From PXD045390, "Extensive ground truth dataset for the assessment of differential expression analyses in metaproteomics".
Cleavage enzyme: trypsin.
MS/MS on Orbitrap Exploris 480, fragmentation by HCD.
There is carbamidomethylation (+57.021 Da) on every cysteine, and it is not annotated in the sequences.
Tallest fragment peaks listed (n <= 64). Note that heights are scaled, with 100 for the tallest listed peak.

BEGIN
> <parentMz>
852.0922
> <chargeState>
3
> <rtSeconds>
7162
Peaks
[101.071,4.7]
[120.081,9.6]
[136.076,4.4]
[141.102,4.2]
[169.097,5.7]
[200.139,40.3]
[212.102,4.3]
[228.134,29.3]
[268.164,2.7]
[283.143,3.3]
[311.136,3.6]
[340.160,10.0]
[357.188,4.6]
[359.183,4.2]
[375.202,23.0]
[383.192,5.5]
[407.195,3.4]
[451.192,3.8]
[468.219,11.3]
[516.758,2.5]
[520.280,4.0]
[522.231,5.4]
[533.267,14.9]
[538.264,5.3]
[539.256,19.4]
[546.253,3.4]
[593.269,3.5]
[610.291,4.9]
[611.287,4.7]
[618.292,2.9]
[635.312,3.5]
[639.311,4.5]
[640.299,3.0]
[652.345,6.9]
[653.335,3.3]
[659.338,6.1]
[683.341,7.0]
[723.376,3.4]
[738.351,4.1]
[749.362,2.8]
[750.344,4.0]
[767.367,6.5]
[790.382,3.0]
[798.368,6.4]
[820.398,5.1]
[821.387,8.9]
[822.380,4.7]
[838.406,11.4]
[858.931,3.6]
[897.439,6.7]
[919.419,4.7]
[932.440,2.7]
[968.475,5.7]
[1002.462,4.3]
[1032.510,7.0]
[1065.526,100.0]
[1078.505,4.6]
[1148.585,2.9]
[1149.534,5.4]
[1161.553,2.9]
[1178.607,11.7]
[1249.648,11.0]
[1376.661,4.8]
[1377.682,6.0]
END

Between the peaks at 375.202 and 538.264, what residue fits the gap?
Difference 163.062, in line with tyrosine (Y) (residue mass 163.063).

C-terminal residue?
The residue is lysine (K).

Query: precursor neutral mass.
Result 2553.255 Da; calc: (m/z − 1.00728) × 3.

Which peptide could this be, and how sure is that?
NIFYTGAAPNQQAIPAVDYLMEK (prob. 0.99)

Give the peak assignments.
1065.526 [y9], 200.139 [a2], 228.134 [b2], 375.202 [b3], 539.256 [internal PNQQA], 533.267 [y9^2], 1178.607 [y10], 838.406 [b8], 468.219 [internal PNQQ], 1249.648 [y11], 340.160 [internal PNQ], 120.081 [Imm-F], 821.387 [b8-17], 683.341 [y5], 897.439 [y7], 767.367 [b7], 798.368 [y6], 659.338 [internal PAVDYL], 968.475 [y8], 169.097 [internal AP], 383.192 [internal PAVD], 538.264 [b4], 820.398 [b8-18], 1376.661 [b13], 101.071 [Imm-Q], 357.188 [b3-18], 639.311 [b5], 136.076 [Imm-Y], 212.102 [internal PN], 141.102 [internal AP-28], 520.280 [y4], 750.344 [b7-17], 311.136 [internal FY], 858.931 [y15^2], 546.253 [internal PAVDY], 407.195 [y3], 283.143 [internal FY-28], 749.362 [b7-18], 268.164 [internal PAV]